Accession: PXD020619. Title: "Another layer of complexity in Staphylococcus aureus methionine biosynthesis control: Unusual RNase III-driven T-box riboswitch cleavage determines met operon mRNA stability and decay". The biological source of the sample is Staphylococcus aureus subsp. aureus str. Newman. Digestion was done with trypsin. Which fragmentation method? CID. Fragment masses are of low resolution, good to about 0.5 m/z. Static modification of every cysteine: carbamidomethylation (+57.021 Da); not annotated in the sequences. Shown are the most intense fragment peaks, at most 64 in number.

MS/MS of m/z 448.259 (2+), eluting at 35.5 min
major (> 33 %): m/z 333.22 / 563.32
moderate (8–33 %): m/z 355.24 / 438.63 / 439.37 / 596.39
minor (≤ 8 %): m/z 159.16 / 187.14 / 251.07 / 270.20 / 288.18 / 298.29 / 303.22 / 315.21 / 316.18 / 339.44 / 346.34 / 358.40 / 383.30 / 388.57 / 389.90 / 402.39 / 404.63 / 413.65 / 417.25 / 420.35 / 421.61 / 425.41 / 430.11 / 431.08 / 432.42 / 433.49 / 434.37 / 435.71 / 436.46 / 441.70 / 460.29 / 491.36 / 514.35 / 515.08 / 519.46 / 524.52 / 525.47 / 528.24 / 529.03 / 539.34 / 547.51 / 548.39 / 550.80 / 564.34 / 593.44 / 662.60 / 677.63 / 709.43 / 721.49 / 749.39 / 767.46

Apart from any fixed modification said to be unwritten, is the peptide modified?
The answer is yes: a heavy SILAC label on K6 and a heavy SILAC label on R7.

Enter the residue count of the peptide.
Its length is 7 residues.

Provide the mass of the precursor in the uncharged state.
Evaluating 2 × (m/z − 1.00728) gives 894.503 Da.

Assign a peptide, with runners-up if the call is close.
QGFELK[Label:13C(6)15N(2)]R[Label:13C(6)15N(4)]
P(correct): 0.85
Alternatives: nothing close

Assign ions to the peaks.
303.22 → y(2)-H2O
315.21 → b(3)-H2O
316.18 → b(3)-NH3
333.22 → b(3)
439.37 → precursor-H2O++
563.32 → y(4)
564.34 → y(4) 13C
749.39 → y(6)-H2O

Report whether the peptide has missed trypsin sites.
None.